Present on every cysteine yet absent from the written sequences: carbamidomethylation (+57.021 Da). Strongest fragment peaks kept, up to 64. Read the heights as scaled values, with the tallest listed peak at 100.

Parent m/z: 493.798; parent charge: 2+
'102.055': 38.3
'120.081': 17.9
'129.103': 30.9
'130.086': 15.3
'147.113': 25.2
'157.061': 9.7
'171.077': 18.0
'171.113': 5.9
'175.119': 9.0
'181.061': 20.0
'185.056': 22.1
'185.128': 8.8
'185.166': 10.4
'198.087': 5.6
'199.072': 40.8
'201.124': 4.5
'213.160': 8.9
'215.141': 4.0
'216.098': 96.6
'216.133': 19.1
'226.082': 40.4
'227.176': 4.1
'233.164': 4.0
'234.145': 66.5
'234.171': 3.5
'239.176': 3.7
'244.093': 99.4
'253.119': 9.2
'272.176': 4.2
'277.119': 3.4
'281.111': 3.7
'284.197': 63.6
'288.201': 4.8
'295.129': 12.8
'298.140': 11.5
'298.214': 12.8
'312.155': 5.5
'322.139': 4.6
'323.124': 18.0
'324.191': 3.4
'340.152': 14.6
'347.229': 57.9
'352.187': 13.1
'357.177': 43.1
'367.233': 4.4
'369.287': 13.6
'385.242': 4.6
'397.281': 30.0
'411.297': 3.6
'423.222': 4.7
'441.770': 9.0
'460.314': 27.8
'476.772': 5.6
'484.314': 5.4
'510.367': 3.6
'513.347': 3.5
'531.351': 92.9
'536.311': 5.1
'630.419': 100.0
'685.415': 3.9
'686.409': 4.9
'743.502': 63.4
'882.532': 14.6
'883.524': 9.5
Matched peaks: y1 +K 147.113; y2 +S 234.145; y3 +L 347.229; y4 +L 460.314; y5 +A 531.351; y6 +V 630.419; y7 +L 743.502; b2 +NE 244.093; b3 +L 357.177; y1-H2O 129.103; y1-NH3 130.086; y2-H2O 216.133; b2-H2O 226.082; b3-NH3 340.152; a2 216.098; internal VA 171.113; internal AL 185.128; internal LV-CO 185.166; internal LS 201.124; internal LV 213.160; internal LL 227.176; internal LVA 284.197; internal ALL 298.214; internal ALLS 385.242; internal LVAL 397.281; immonium E 102.055
Possible sequences:
1. NELVALLSK	very strong
Mods: none
Elemental formula: C44H79N11O14
Theoretical neutral mass: 985.5808 Da
Share of listed intensity explained: 74%
Cleavages seen: 7 of 8
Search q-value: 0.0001
Neutral mass: 985.581 Da
Order taken from the database: N1-E2

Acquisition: Cleaved with trypsin. Instrument of acquisition: Q Exactive.